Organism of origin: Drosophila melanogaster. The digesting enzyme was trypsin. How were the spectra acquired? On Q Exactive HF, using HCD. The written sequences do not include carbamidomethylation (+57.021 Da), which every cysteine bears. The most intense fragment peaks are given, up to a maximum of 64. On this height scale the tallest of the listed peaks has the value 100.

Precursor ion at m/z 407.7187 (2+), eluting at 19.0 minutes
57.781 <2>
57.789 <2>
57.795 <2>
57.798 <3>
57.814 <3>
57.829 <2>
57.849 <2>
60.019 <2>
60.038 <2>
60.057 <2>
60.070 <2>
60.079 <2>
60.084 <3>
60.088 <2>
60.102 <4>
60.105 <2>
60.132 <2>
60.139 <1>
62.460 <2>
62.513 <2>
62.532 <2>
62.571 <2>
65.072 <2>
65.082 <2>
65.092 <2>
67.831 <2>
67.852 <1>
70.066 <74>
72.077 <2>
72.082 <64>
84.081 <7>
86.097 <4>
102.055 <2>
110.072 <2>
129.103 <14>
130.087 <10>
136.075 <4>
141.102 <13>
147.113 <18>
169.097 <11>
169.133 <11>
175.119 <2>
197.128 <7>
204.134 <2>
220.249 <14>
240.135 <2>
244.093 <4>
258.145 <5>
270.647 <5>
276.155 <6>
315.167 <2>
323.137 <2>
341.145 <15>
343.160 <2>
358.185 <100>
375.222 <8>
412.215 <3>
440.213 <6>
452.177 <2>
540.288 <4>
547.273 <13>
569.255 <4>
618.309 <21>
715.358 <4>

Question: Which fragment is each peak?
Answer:
y7++: 358.185
immonium P: 70.066
immonium V: 72.082
y6+: 618.309
y1+: 147.113
PAGD internal: 341.145
y1-H2O+: 129.103
PA-CO internal: 141.102
y5+: 547.273
PA internal: 169.097
a2+: 169.133
y1-NH3+: 130.087
y3+: 375.222
immonium K-NH3: 84.081
b2+: 197.128
b5+: 440.213
y2+: 276.155
y2-H2O+: 258.145
y7+: 715.358
AGD internal: 244.093
PAGDVE internal: 569.255
immonium E: 102.055
AGDV internal: 343.160

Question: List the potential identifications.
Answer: VPAGDVEK
Match confidence: very strong